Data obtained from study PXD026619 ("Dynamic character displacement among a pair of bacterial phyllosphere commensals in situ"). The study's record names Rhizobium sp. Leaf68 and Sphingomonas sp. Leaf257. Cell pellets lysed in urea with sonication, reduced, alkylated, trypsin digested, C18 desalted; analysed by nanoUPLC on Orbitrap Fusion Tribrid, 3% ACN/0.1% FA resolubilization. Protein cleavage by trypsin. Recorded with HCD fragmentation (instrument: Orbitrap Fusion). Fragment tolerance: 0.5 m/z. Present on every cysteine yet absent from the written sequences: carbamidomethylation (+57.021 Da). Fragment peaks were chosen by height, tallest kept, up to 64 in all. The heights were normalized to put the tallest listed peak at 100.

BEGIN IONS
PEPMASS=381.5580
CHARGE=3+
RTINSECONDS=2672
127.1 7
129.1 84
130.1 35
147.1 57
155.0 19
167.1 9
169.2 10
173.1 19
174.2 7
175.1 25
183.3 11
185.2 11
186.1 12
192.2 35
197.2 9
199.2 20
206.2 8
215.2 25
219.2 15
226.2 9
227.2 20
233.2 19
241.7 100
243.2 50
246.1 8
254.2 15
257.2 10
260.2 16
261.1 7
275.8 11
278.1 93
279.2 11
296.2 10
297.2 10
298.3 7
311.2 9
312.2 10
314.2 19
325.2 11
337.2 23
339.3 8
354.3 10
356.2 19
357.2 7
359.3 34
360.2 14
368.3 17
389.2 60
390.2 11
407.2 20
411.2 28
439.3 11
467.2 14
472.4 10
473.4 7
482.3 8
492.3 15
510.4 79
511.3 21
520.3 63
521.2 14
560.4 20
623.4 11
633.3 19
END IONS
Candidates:
1) AGKGPVILEMK, probability 0.99
Modified residues: none | Molecular formula: C51H91N13O14S | Share of listed intensity explained: 41% | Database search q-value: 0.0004 | From protein: Pyruvate dehydrogenase E1 component subunit alpha (pdhA, A0A147HUL1) | Residues the ladder does not order: A1-K3
Identified fragments: 147.1 -> y1; 278.1 -> y2; 407.2 -> y3; 520.3 -> y4; 633.3 -> y5; 257.2 -> b3; 314.2 -> b4; 411.2 -> b5; 206.2 -> b5^2; 510.4 -> b6; 623.4 -> b7; 312.2 -> b7^2; 296.2 -> b4-H2O; 297.2 -> b4-NH3; 492.3 -> b6-H2O; 129.1 -> b2 or y1-H2O; 511.3 -> b6 M+1; 521.2 -> y4 M+1